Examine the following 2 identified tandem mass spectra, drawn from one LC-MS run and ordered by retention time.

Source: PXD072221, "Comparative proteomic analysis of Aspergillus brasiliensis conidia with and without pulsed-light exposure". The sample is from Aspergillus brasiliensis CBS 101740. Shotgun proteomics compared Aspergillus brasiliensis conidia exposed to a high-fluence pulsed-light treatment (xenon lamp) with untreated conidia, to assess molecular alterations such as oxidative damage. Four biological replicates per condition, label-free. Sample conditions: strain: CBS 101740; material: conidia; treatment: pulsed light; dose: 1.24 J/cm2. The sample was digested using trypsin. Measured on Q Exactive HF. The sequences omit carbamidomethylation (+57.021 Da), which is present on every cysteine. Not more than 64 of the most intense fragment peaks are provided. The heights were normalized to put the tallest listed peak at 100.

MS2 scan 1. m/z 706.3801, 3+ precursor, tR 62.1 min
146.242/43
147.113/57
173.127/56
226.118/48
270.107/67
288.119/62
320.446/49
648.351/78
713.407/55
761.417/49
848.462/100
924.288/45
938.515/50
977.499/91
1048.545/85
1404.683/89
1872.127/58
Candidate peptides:
* ADTVVKVPQMAESITEGTLK (0.90)
Matched peaks: 147.113 [y1+]; 226.118 [int(PQ)]; 270.107 [b3-H2O+]; 288.119 [b3+]; 648.351 [y6+]; 713.407 [b7+]; 761.417 [y7+]; 848.462 [y8+]; 938.515 [b9+]; 977.499 [y9+]; 1048.545 [y10+]; 1404.683 [y13+]

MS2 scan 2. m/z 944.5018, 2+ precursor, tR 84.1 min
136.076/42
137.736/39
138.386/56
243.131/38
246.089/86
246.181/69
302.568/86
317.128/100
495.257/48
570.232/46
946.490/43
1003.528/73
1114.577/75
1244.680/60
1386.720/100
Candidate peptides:
* MNAALAAIQGSGWAWLVK picked at isotope +1 (0.90)
Matched peaks: 246.089 [b2+]; 246.181 [y2+]; 317.128 [b3+]; 1003.528 [y9+]; 1114.577 [y10-NH3+]; 1244.680 [y11+]